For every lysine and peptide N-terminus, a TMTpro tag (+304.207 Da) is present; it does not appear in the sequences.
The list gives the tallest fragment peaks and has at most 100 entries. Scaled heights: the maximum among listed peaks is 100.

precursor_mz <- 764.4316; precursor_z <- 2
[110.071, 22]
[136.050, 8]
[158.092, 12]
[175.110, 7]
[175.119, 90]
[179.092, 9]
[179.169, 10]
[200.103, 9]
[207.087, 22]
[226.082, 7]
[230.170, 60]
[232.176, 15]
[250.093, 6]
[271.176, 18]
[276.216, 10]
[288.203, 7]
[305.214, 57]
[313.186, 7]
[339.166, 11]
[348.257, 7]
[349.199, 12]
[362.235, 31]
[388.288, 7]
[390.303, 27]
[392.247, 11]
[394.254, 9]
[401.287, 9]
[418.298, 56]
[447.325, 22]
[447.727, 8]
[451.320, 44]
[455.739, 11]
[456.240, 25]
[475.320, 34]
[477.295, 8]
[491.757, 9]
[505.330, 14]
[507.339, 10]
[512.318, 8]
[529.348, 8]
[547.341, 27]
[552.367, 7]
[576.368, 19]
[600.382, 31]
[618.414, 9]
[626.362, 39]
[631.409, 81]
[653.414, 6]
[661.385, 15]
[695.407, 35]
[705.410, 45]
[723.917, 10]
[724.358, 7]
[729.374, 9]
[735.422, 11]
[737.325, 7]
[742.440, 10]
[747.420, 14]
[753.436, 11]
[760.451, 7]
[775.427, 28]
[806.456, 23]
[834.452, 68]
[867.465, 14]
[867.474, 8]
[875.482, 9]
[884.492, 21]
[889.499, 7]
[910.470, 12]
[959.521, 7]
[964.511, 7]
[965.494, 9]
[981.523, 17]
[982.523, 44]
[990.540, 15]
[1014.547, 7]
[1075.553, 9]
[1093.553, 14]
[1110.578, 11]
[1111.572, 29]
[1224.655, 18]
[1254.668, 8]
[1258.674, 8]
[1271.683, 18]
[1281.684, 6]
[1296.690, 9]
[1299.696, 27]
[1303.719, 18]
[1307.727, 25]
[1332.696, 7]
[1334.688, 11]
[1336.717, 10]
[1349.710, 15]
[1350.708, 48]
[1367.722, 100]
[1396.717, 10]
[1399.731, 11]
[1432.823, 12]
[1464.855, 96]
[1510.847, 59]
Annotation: 175.12 (y1 +R), 288.20 (y2 +L), 401.29 (y3 +L), 529.35 (y4 +Q), 600.38 (y5 +A), 753.44 (y6 +H(ox)), 867.47 (y7 +N), 981.52 (y8 +N), 418.30 (b1 +L), 547.34 (b2 +E), 661.39 (b3 +N), 775.43 (b4 +N), 158.09 (y1-NH3), 271.18 (y2-NH3), 512.32 (y4-NH3), 910.47 (b5-H2O), 455.74 (b5-H2O(2+)), 1336.72 (b9-NH3), 390.30 (a1), 313.19 (internal AQL), 110.07 (Imm-H), 305.21 (intact tag)
Potential peptides: {"LENNH(ox)AQLLR": "probable"}
Modified residues: oxidation on H5 | Error: -0.2 ppm | Share of listed intensity explained: 24% | Cleavages seen: 9 of 9 | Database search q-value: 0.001 | Source protein: Caveolae-associated protein 2 (Cavin2, Q63918) | Residues: 142-151 | Taxon: Mus musculus | Observed mass: 1526.849 Da

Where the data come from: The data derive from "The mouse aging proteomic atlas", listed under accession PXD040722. Sample organism: Mus musculus. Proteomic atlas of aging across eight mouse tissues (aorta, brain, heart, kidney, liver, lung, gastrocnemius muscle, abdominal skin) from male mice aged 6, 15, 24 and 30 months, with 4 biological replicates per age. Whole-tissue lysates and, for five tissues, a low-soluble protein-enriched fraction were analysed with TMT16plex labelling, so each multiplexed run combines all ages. Sample details: strain: C57BL/6J; genotype: wild type; mixed in run: ages 6, 15, 24 and 30 months. Digestion of the proteins employed trypsin. Which instrument? Orbitrap Fusion Lumos.